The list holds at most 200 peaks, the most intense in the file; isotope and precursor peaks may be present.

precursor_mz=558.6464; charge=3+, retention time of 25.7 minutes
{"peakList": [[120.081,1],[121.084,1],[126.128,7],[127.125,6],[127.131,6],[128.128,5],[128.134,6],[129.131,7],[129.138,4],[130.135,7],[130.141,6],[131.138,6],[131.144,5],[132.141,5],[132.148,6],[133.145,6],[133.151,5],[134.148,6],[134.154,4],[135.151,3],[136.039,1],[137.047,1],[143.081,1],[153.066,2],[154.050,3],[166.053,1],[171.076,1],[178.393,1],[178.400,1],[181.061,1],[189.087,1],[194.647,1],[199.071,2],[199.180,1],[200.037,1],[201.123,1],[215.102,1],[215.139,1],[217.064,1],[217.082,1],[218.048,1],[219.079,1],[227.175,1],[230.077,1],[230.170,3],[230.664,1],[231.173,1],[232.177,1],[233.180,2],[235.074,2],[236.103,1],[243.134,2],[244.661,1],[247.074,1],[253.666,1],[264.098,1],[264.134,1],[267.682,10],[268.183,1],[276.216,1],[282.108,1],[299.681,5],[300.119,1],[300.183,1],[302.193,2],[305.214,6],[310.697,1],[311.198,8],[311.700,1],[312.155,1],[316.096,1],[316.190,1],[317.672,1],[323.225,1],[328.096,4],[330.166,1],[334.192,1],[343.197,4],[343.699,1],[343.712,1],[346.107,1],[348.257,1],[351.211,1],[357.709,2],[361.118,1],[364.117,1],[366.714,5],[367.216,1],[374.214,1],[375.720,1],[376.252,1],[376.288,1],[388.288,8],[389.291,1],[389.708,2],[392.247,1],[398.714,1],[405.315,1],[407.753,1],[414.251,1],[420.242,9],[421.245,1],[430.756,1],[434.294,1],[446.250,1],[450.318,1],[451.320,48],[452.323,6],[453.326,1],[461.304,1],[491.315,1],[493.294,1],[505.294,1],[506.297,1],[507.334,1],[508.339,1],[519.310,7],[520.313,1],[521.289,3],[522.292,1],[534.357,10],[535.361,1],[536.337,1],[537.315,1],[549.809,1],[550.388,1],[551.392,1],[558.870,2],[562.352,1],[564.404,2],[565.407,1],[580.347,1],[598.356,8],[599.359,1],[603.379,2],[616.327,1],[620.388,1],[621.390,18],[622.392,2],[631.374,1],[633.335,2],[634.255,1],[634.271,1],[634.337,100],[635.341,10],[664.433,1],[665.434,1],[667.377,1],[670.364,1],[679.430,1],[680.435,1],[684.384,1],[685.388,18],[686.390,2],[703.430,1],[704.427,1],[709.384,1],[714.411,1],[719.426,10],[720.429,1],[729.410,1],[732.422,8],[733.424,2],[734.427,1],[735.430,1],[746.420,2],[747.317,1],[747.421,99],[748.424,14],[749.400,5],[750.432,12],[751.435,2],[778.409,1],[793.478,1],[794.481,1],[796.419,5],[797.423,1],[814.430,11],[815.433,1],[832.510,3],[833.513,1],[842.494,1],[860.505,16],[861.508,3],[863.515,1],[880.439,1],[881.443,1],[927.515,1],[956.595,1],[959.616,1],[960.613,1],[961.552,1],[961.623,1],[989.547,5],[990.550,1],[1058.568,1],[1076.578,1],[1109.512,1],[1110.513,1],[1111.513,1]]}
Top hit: [+304.2071]-DVDLIESM[+15.9949]K[+304.2071] (confident, 99%)
Mods: a TMTpro tag on the N-terminus, oxidation on M8 and a TMTpro tag on K9
Elemental formula: C60[13C]14H126N12[15N]4O24S
Calculated monoisotopic mass: 1672.9203 Da
Precursor error: -1.7 ppm
Share of listed intensity explained: 83%
Bond coverage: 8 of 8
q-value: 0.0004
Protein: V-type proton ATPase subunit E (VMA4, P22203)
Position in protein: 145-153
Species: Saccharomyces cerevisiae
Order not shown by the fragments: none
Fragment assignments: b3 (634.34); b4 (747.42); y1 (451.32); y3-64 (621.39); y3 (685.39); b5 (860.51); b4 M+1 (748.42); y4-64 (750.43); y4 (814.43); a4 (719.43); y2-64^2 (267.68); b3 M+1 (635.34); y2-64 (534.36); b1 (420.24); y3-64^2 (311.20); y2 (598.36); reporter ion (129.13); reporter ion (126.13); reporter ion (130.14); b2 (519.31); tag ion (305.21); reporter ion (127.13); reporter ion (127.13); reporter ion (132.15); reporter ion (131.14); reporter ion (133.15); reporter ion (134.15); reporter ion (128.13); reporter ion (130.14); y1 M+1 (452.32); reporter ion (132.14); y4-18 (796.42); reporter ion (131.14); reporter ion (133.15); y2^2 (299.68); b6 (989.55); reporter ion (128.13); reporter ion (129.14); y3^2 (343.20); reporter ion (134.15); a5 (832.51); reporter ion (135.15); b5 M+1 (861.51); internal-IE (243.13); y3 M+1 (686.39); y3-64 M+1 (622.39); internal-SM[+15.9949] (235.07); y4-64 M+1 (751.44); internal-ES-18 (199.07); internal-IE-28 (215.14); y4 M+1 (815.43); a4 M+1 (720.43); b7-18 (1058.57); b6 M+1 (990.55); internal-LI-28 (199.18); internal-ESM[+15.9949]-18 (346.11); y3-18 (667.38); y3-64^2 M+1 (311.70); internal-ES-28 (189.09); a2 (491.32); y5-64 (863.52); y2 M+1 (599.36); y2-64 M+1 (535.36); y4-18^2 (398.71); internal-IES-18 (312.16); y2-64^2 M+1 (268.18); b4-18 (729.41); y4-18 M+1 (797.42); y3-18^2 (334.19); y5 (927.52); b2 M+1 (520.31); a5 M+1 (833.51); y2^2 M+1 (300.18); internal-ES (217.08); b5-18 (842.49); b3-18 (616.33); y1-17 (434.29); internal-SM[+15.9949]-18 (217.06); internal-LI (227.18); prec-64^3 (537.32); b7 (1076.58); a1 (392.25); y1 M+2 (453.33); b1 M+1 (421.25); y3^2 M+1 (343.70); a6 (961.55); internal-IES (330.17); internal-ESM[+15.9949] (364.12); internal-VD (215.10); y2-18 (580.35)

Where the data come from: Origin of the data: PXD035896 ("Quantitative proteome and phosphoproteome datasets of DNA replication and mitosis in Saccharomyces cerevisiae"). The sample comes from Saccharomyces cerevisiae. Proteolytic enzyme: trypsin. Fragmentation | HCD.